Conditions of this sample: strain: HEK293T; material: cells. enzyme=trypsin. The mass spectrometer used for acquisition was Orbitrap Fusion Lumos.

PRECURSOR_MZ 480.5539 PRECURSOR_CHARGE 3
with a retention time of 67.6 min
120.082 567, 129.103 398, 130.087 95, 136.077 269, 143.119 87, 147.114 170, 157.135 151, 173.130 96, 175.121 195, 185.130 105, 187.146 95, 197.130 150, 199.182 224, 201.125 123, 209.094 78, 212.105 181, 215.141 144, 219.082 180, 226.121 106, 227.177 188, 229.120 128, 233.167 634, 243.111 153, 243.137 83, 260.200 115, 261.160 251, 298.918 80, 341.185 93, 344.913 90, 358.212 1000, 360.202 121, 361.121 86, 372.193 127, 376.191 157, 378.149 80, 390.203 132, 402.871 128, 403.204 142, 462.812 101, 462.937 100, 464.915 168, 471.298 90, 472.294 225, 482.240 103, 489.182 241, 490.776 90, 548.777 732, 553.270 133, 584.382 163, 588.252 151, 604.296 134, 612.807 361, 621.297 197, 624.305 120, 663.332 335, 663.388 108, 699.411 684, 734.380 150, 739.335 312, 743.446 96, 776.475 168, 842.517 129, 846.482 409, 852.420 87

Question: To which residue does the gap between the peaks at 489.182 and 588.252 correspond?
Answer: Subtraction gives 99.070, which matches the residue mass of valine (V) (99.068).

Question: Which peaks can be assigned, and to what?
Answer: y1 at 147.114, y2 at 261.160, y3 at 390.203, y4 at 553.270, y5 at 624.305, y6 at 739.335, y7 at 852.420, b3 at 361.121, b4 at 489.182, b5 at 588.252, y1-H2O at 129.103, y1-NH3 at 130.087, y3-H2O at 372.193, a2 at 219.082, imm. Y at 136.077

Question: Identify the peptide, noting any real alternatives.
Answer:
1. DMNQVLDAYENK: 99%

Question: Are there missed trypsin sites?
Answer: Zero.

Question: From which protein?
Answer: Tryptophan--tRNA ligase, cytoplasmic (WARS1, P23381), residues 142 to 153.

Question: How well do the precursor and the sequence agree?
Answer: Error 0.0 ppm vs. calculated m/z 480.5539.